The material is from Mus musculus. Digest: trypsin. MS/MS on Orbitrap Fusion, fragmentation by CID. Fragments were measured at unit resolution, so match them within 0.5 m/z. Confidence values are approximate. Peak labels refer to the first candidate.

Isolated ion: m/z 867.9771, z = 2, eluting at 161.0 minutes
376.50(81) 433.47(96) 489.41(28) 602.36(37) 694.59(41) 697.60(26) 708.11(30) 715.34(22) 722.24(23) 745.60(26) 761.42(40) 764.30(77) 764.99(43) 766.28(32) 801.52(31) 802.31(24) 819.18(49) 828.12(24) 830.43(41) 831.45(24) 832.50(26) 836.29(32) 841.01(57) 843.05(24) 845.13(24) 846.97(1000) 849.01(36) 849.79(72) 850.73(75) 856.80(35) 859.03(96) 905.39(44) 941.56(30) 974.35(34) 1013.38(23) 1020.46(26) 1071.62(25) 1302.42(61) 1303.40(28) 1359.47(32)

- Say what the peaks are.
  {"y1+": 376.50, "y2+": 433.47, "y5+": 761.42, "y7+": 905.39, "y8+": 1020.46, "b4+": 489.41, "b5+": 602.36, "b6+": 715.34, "b9+": 974.35, "b13+": 1359.47, "b10-H2O+": 1071.62, "precursor-H2O++": 859.03}

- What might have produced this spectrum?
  {"DIIFLLDGSDNVGK(tmt)": "99%"}

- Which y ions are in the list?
  y1, y2, y5, y7 and y8.

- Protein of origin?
  Collagen alpha-3(VI) chain (Col6a3, E9PWQ3), residues 638 to 651.

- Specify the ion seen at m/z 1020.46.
  The ion y8+ accounts for m/z 1020.46: the last 8 residues (DGSDNVGK), charge 1+.

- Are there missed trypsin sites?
  It has none.